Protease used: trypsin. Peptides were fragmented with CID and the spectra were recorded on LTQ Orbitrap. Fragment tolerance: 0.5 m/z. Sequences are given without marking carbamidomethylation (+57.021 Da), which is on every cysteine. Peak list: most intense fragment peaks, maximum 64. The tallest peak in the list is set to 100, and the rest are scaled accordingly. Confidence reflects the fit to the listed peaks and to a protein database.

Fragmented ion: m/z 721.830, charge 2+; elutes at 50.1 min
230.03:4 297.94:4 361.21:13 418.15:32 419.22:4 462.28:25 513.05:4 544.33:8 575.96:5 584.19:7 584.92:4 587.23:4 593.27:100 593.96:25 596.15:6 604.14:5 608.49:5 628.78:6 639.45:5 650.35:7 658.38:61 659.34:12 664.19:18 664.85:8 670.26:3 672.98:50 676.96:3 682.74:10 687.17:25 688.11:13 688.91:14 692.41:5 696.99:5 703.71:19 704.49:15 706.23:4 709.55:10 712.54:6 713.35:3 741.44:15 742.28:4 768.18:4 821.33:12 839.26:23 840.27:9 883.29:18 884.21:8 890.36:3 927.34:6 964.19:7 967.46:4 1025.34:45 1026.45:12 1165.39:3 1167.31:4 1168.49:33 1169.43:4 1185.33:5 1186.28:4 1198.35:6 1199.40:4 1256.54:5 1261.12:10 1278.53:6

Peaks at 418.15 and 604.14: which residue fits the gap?
The difference is 185.99, which corresponds to tryptophan (W), residue mass 186.08.

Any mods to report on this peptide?
Yes, the peptide carries phosphorylation on T5.

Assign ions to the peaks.
361.21 y3 +TIK | 462.28 y4 +T | 658.38 y6 +PV | 839.26 y7 +T[Phospho] | 1025.34 y8 +W | 593.27 y9(2+) +C | 1256.54 y10 +A | 628.78 y10(2+) | 418.15 b3 +WAC | 604.14 b4 +W | 741.44 y7-H3PO4 | 821.33 y7-H2O | 1168.49 y9-NH3 | 687.17 b5-H3PO4 | 883.29 b7-H3PO4 | 1165.39 b9-H2O | 1278.53 b10-H2O | 230.03 a2 | 672.98 prec-H3PO4(2+) | 419.22 b3 isotope | 659.34 y6 isotope | 688.11 b5-H3PO4 isotope | 742.28 y7-H3PO4 isotope | 840.27 y7 isotope | 884.21 b7-H3PO4 isotope | 1026.45 y8 isotope | 1169.43 y9-NH3 isotope

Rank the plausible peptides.
WACWT[Phospho]PVTTIK - 99%

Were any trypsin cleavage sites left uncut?
None present.

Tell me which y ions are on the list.
y3, y4, y6, y7, y8, y9 and y10.

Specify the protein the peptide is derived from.
Synaptonemal complex protein 2 (Sycp2, Q9CUU3), residues 604 to 614.